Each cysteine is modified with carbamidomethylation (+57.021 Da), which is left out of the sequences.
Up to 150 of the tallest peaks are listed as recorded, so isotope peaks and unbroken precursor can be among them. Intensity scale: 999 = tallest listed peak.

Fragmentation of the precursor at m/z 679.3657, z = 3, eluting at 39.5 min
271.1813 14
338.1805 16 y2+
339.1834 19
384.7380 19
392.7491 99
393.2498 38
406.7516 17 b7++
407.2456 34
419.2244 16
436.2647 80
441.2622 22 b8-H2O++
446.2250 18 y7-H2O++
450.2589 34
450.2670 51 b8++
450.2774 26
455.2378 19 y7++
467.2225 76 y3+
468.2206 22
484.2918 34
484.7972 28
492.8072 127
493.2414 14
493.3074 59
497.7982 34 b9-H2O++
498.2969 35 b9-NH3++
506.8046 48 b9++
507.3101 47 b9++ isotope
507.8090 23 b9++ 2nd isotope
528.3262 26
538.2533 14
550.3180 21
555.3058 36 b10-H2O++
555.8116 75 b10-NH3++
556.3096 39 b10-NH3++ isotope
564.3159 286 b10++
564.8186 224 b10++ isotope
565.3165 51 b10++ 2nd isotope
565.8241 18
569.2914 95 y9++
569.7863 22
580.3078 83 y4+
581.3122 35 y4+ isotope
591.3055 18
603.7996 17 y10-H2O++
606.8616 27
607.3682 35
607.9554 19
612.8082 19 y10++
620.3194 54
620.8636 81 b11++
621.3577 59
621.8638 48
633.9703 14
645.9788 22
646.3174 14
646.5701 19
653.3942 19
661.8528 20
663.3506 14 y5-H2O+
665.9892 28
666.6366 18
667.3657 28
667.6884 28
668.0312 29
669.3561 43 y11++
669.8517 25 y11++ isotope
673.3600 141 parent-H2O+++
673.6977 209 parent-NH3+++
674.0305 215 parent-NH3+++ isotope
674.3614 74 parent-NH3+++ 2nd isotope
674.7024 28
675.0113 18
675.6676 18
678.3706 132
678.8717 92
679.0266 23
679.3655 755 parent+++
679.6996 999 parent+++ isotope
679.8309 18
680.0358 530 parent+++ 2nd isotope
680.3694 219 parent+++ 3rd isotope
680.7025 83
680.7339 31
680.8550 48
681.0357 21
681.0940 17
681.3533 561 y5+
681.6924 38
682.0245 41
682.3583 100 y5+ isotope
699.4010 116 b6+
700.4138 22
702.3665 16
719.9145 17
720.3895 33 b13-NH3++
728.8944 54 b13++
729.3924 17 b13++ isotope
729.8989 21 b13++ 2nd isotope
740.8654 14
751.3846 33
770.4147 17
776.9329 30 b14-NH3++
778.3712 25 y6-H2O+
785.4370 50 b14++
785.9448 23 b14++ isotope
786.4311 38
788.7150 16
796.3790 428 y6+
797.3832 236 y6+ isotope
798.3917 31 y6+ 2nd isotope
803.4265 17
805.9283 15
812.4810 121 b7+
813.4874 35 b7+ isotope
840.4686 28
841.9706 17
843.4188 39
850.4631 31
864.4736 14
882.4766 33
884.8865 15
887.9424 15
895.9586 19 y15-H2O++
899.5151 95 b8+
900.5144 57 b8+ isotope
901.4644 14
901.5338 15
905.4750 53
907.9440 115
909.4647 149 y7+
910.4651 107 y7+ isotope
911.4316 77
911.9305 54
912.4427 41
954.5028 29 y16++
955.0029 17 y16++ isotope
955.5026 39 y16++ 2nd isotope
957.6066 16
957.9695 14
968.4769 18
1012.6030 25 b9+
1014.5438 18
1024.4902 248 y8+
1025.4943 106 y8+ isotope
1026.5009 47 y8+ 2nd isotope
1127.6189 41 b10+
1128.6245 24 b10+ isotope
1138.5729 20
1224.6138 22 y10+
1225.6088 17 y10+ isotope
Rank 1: KVDKDILSLDLDTLEYR
Match probability: 99%
PTMs: none
Chemical formula: C90H150N22O31
Precursor mass error: -4.2 ppm
Share of listed intensity explained: 74%
Cleavages seen: 11 of 16
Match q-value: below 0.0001
Precursor neutral mass: 2035.075 Da
Order not fixed by the main ion series: V2-I6, Y16-R17

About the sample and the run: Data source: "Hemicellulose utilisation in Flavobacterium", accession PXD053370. The sample analysed here came from Flavobacterium sp. F52. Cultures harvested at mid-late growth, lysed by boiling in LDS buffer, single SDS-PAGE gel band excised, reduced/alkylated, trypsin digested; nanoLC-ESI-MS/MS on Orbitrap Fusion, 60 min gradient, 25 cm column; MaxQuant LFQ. Proteins were proteolysed with trypsin. Instrument used: Orbitrap Fusion.